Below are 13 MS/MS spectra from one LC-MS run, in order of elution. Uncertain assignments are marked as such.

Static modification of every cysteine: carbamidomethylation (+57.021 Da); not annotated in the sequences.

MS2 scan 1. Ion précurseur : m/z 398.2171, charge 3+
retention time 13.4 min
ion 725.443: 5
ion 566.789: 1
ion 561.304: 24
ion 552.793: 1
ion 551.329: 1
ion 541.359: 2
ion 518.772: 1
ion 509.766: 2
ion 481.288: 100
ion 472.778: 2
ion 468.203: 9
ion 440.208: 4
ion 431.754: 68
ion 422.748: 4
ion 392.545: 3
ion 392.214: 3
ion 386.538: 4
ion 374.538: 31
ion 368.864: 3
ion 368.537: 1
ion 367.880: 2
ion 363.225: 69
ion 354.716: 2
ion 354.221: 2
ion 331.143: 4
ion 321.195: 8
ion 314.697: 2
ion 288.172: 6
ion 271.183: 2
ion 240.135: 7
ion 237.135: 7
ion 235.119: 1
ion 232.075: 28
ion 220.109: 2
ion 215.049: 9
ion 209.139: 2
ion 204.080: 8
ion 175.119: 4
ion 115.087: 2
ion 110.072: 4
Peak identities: {"175.119": "y1", "541.359": "y4", "271.183": "y4(2+)", "314.697": "y5(2+)", "725.443": "y6", "363.225": "y6(2+)", "431.754": "y7(2+)", "288.172": "y7(3+)", "481.288": "y8(2+)", "321.195": "y8(3+)", "561.304": "y9(2+)", "374.538": "y9(3+)", "232.075": "b2", "331.143": "b3", "468.203": "b4", "509.766": "b9(2+)", "354.221": "y6-18(2+)", "354.716": "y6-17(2+)", "422.748": "y7-18(2+)", "472.778": "y8-17(2+)", "552.793": "y9-17(2+)", "204.080": "a2", "440.208": "a4", "392.214": "precursor-18(3+)", "392.545": "precursor-17(3+)", "209.139": "internal VH-28", "235.119": "internal HP", "237.135": "internal VH", "551.329": "internal PSPLR", "110.072": "Imm-H"}
Ranking:
1. ACVHPSPLRR (0.99)

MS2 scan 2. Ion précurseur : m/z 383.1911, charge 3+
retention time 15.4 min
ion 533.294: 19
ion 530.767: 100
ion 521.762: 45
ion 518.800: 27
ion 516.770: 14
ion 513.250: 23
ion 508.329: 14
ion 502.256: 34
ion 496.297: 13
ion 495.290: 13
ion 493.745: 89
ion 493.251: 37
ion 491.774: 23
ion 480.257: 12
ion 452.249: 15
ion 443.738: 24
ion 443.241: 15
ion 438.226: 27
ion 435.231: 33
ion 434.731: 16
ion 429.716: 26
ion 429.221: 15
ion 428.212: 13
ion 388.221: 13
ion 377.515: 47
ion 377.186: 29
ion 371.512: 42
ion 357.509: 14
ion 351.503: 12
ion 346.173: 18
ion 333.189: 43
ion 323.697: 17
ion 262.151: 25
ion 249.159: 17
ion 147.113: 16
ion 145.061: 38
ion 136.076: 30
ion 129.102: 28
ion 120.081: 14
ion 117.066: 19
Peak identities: {"147.113": "y1", "533.294": "y4", "438.226": "y7(2+)", "502.256": "y8(2+)", "530.767": "y9(2+)", "145.061": "b2", "129.102": "y1-18", "429.221": "y7-18(2+)", "429.716": "y7-17(2+)", "493.251": "y8-18(2+)", "493.745": "y8-17(2+)", "521.762": "y9-18(2+)", "117.066": "a2", "377.186": "precursor-18(3+)", "377.515": "precursor-17(3+)"}
Ranking:
1. SGQQDVEKEK (0.95)

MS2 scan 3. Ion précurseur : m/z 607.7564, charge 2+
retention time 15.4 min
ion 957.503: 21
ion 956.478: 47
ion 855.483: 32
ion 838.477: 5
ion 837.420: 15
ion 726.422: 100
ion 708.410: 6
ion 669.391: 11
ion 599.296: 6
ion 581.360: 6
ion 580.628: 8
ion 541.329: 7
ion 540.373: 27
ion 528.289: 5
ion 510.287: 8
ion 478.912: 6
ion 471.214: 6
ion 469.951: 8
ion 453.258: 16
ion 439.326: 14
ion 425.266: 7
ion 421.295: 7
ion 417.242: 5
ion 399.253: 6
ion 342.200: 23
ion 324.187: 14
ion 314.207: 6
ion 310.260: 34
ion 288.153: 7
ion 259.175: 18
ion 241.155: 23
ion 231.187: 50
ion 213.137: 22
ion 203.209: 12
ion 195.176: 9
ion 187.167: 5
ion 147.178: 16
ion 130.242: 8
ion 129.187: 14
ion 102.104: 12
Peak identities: -
Ranking:
1. EETEGETEYK (0.60)

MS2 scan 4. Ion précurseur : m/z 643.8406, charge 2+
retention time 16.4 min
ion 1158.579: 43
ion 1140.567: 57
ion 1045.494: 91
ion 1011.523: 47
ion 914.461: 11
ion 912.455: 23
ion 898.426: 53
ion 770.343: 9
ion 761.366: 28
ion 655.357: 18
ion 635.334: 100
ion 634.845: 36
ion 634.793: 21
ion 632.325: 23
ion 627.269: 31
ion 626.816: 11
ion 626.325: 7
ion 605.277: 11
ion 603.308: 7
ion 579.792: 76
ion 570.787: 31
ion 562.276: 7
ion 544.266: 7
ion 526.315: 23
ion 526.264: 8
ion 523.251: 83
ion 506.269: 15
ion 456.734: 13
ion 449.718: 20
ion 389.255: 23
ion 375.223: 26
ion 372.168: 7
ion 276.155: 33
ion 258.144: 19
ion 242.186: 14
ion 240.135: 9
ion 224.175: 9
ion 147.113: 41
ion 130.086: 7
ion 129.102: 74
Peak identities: {"147.113": "y1", "276.155": "y2", "375.223": "y3", "632.325": "y5", "761.366": "y6", "898.426": "y7", "449.718": "y7(2+)", "1045.494": "y8", "523.251": "y8(2+)", "1158.579": "y9", "579.792": "y9(2+)", "242.186": "b2", "389.255": "b3", "526.315": "b4", "655.357": "b5", "912.455": "b7", "456.734": "b7(2+)", "1011.523": "b8", "506.269": "b8(2+)", "1140.567": "b9", "570.787": "b9(2+)", "129.102": "y1-18", "130.086": "y1-17", "258.144": "y2-18", "224.175": "b2-18", "562.276": "b9-17(2+)"}
Ranking:
1. KLFHEQEVEK (0.99)

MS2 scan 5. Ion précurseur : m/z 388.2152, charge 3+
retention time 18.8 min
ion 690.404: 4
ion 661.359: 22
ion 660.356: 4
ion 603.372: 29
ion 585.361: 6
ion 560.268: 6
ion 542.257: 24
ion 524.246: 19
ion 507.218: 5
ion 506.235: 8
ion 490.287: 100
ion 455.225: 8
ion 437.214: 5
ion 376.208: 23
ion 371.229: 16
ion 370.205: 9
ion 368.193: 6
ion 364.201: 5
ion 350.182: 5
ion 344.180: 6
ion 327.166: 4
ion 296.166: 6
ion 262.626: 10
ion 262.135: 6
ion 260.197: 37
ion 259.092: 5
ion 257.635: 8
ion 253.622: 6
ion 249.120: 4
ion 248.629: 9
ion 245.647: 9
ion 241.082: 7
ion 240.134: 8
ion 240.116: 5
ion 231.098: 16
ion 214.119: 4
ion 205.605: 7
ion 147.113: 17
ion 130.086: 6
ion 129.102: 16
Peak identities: {"147.113": "y1", "260.197": "y2", "490.287": "y4", "245.647": "y4(2+)", "603.372": "y5", "690.404": "y6", "560.268": "b5", "129.102": "y1-18", "130.086": "y1-17", "371.229": "y3-18", "585.361": "y5-18", "240.134": "b2-18", "368.193": "b3-18", "455.225": "b4-18", "542.257": "b5-18", "231.098": "internal TE", "344.180": "internal LTE"}
Ranking:
1. EKQSSLTEIK (0.99)

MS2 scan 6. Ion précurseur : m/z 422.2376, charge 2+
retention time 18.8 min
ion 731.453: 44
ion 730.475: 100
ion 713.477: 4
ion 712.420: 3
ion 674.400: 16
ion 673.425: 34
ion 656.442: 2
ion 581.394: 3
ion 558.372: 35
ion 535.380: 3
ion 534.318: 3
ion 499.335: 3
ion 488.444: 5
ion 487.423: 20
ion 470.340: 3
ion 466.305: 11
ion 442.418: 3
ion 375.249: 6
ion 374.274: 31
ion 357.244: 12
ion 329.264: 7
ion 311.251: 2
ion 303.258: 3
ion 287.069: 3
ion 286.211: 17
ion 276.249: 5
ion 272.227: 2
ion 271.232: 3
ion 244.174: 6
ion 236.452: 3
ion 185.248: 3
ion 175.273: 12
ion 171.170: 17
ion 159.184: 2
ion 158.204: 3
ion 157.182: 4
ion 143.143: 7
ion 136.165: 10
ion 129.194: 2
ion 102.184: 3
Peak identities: -
Ranking:
1. IGDAIAQR (0.60)

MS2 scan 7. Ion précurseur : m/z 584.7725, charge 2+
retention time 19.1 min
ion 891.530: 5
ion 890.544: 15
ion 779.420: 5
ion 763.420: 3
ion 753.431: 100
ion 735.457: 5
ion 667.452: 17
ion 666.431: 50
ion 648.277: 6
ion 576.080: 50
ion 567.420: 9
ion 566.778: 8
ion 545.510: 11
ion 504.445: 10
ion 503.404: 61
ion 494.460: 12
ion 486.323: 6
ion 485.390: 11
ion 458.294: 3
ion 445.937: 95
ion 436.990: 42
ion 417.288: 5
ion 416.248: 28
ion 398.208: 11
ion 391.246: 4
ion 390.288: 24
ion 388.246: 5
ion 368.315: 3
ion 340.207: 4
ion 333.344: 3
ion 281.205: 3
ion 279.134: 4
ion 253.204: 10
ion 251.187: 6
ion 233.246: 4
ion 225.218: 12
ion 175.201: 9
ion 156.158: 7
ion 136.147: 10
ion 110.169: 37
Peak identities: -
Ranking:
1. YDHSYLGSAR (0.60)

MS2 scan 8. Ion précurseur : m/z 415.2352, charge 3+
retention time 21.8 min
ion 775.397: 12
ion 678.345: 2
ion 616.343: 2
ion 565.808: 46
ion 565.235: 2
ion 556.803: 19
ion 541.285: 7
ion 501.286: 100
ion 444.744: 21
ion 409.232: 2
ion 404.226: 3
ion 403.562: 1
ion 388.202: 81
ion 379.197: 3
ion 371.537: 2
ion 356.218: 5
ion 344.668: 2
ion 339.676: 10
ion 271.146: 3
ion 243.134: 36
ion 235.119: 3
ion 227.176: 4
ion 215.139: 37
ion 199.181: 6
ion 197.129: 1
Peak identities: {"404.226": "y3", "541.285": "y4", "271.146": "y4(2+)", "678.345": "y5", "339.676": "y5(2+)", "775.397": "y6", "388.202": "y6(2+)", "444.744": "y7(2+)", "501.286": "y8(2+)", "565.808": "y9(2+)", "243.134": "b2", "356.218": "b3", "379.197": "y6-18(2+)", "556.803": "y9-18(2+)", "215.139": "a2", "409.232": "precursor-18(3+)", "199.181": "internal IL-28", "227.176": "internal IL", "235.119": "internal PH"}
Ranking:
1. LEILPHHQTR (0.99)

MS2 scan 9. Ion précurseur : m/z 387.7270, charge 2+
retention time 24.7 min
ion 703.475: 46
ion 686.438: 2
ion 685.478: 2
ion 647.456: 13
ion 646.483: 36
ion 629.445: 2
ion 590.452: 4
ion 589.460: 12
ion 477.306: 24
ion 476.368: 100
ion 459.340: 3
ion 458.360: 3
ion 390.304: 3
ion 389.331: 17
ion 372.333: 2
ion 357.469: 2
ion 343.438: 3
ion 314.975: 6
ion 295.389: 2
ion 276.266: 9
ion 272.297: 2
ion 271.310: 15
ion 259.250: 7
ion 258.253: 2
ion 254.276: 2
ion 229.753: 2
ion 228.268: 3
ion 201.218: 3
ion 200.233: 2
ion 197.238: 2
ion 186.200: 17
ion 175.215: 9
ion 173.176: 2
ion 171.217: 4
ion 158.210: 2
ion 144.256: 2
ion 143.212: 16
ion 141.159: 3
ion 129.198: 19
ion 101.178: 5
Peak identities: -
Ranking:
1. AGGLSLTR (0.60)

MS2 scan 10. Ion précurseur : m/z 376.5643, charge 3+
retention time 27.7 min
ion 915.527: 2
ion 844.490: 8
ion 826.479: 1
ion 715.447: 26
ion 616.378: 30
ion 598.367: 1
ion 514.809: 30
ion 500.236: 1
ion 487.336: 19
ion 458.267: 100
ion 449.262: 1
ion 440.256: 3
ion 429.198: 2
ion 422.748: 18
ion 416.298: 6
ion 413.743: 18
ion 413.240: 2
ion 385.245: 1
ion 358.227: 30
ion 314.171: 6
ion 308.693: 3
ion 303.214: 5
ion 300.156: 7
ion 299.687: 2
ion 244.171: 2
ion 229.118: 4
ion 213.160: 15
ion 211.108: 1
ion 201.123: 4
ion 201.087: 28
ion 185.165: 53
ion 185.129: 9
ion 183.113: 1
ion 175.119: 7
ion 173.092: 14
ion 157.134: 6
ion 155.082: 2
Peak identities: {"175.119": "y1", "303.214": "y2", "416.298": "y3", "487.336": "y4", "244.171": "y4(2+)", "616.378": "y5", "308.693": "y5(2+)", "715.447": "y6", "358.227": "y6(2+)", "844.490": "y7", "422.748": "y7(2+)", "915.527": "y8", "458.267": "y8(2+)", "514.809": "y9(2+)", "213.160": "b2", "413.240": "b4", "598.367": "y5-18", "299.687": "y5-18(2+)", "826.479": "y7-18", "413.743": "y7-18(2+)", "449.262": "y8-18(2+)", "185.165": "a2", "385.245": "a4", "157.134": "internal LA-28", "173.092": "internal AE-28", "185.129": "internal LA", "201.087": "internal AE", "201.123": "internal EV-28", "211.108": "internal EV-18", "229.118": "internal EV", "300.156": "internal AEV", "314.171": "internal LAE", "429.198": "internal AEVE"}
Ranking:
1. VLAEVEALKR (0.99)

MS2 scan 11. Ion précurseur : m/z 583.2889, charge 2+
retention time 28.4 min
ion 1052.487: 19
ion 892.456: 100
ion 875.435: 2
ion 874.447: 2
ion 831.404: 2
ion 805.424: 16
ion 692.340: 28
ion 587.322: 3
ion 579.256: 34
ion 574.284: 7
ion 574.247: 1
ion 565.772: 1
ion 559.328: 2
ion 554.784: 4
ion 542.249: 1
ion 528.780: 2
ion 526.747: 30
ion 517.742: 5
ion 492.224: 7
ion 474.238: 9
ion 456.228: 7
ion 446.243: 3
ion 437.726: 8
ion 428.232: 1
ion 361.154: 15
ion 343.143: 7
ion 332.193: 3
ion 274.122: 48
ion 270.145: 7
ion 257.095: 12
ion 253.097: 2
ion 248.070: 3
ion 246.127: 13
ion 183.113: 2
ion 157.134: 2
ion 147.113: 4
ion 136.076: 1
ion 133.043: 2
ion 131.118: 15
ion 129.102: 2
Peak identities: {"147.113": "y1", "332.193": "y3", "492.224": "y4", "579.256": "y5", "692.340": "y6", "805.424": "y7", "892.456": "y8", "1052.487": "y9", "526.747": "y9(2+)", "274.122": "b2", "361.154": "b3", "474.238": "b4", "587.322": "b5", "129.102": "y1-18", "874.447": "y8-18", "875.435": "y8-17", "437.726": "y8-18(2+)", "517.742": "y9-18(2+)", "343.143": "b3-18", "456.228": "b4-18", "246.127": "a2", "446.243": "a4", "559.328": "a5", "574.284": "precursor-18(2+)", "248.070": "internal CS", "133.043": "Imm-C(cam)"}
Ranking:
1. ICSLLSCGQK (0.99)

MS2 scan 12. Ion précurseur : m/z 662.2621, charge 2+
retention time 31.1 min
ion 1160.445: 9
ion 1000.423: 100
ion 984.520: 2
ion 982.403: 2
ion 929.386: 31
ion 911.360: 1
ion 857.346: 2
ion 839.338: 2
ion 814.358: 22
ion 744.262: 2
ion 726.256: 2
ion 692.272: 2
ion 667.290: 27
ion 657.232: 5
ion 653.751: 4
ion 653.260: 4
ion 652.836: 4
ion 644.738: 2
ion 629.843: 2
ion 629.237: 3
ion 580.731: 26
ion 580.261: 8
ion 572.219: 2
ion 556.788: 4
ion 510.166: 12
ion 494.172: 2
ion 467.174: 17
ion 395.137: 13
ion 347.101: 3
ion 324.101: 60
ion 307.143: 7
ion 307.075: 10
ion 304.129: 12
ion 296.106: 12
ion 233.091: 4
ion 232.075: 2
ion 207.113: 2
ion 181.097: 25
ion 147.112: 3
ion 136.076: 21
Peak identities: {"147.112": "y1", "307.143": "y2", "467.174": "y3", "580.261": "y4", "667.290": "y5", "814.358": "y6", "929.386": "y7", "1000.423": "y8", "1160.445": "y9", "580.731": "y9(2+)", "324.101": "b2", "395.137": "b3", "510.166": "b4", "657.232": "b5", "744.262": "b6", "857.346": "b7", "982.403": "y8-18", "572.219": "y9-17(2+)", "726.256": "b6-18", "839.338": "b7-18", "296.106": "a2", "629.237": "a5", "653.260": "precursor-18(2+)", "653.751": "precursor-17(2+)", "232.075": "internal CA", "347.101": "internal CAD", "494.172": "internal CADF", "136.076": "Imm-Y"}
Ranking:
1. YCADFSICCK (0.99)

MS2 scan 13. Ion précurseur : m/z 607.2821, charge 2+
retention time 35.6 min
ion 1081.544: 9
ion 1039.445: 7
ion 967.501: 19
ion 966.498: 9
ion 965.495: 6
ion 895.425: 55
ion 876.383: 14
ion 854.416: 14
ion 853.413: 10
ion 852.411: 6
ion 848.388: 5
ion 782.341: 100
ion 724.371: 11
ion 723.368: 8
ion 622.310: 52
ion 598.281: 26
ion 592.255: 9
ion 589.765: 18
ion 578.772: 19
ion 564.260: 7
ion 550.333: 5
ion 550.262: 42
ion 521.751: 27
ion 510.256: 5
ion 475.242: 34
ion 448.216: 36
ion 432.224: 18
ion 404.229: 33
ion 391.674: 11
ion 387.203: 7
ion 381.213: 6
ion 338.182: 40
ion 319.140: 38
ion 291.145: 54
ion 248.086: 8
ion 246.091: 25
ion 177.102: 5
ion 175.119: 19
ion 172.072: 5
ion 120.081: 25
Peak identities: {"175.119": "y1", "338.182": "y2", "475.242": "y3", "622.310": "y4", "782.341": "y5", "391.674": "y5(2+)", "895.425": "y6", "448.216": "y6(2+)", "521.751": "y7(2+)", "550.262": "y8(2+)", "578.772": "y9(2+)", "172.072": "b3", "319.140": "b4", "432.224": "b5", "592.255": "b6", "876.383": "b8", "1039.445": "b9", "291.145": "a4", "404.229": "a5", "564.260": "a6", "848.388": "a8", "598.281": "precursor-18(2+)", "120.081": "Imm-F"}
Ranking:
1. GGGFLCFHYR (0.99)
Likely interfering peptide: MNLENVESFK/2 at m/z 605.79, with b2 246.091, y3 381.213, y4 510.256, y6 723.368, y7 852.411, y8 965.495

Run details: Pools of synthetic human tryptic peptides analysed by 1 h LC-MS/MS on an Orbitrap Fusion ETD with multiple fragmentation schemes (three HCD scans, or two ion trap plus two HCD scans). Sample details: run type: standard. The method of fragmentation was HCD. The sample consists of synthetic peptides.